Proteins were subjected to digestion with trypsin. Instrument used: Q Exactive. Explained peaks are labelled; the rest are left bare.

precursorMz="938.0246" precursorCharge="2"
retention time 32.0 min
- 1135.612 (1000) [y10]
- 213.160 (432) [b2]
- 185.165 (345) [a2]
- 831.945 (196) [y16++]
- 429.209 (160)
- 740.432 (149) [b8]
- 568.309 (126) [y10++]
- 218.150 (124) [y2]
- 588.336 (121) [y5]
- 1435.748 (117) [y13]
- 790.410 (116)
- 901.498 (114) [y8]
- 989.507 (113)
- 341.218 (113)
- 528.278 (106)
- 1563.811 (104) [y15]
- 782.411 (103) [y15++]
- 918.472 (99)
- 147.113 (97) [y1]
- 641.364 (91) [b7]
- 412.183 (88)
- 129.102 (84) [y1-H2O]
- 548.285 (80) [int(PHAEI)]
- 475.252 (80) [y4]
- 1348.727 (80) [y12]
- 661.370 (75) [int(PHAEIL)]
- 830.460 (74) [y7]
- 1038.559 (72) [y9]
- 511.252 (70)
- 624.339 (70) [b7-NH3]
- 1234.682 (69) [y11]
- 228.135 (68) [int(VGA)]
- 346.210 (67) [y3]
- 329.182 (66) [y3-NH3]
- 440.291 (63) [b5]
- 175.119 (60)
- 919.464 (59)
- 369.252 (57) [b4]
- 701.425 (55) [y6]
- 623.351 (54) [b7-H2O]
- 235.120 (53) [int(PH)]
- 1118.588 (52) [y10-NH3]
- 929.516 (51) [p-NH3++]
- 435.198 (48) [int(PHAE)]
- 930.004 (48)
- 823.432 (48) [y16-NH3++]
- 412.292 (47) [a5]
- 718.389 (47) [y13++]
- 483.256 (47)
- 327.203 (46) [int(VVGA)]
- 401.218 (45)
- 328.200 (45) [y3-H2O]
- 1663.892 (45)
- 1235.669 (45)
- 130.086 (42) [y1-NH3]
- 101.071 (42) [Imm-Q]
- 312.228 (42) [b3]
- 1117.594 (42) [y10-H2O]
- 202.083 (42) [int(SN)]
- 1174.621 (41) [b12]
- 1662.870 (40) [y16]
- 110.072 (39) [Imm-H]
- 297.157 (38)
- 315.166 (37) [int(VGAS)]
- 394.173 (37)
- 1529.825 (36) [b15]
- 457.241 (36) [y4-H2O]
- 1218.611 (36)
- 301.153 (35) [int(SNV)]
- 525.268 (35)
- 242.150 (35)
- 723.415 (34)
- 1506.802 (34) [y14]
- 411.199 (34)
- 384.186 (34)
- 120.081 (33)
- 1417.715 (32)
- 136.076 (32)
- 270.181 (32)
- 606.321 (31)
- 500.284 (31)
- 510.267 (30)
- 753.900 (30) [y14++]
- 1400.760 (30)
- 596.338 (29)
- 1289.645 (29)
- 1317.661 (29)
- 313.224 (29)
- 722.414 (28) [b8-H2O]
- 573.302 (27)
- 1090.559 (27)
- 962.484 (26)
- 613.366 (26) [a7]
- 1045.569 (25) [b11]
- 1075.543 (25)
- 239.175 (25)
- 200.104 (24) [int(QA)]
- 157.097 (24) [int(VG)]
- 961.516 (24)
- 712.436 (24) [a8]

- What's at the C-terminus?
  Lysine, written K.

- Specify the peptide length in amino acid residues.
  18 residues in total.

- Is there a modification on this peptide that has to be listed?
  No, none to report.

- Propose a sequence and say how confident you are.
  LVVGASNVPHAEILEQAK
Est. probability: 0.99
Lower-ranked matches: none close

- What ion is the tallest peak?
  That's y10 at m/z 1135.612, in other words the last 10 residues (PHAEILEQAK), charge 1+.

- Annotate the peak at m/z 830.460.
  m/z 830.460: y7, the last 7 residues (EILEQAK), charge 1+.

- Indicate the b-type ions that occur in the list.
  b2, b3, b4, b5, b7, b8, b11, b12 and b15.

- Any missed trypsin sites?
  No site was missed.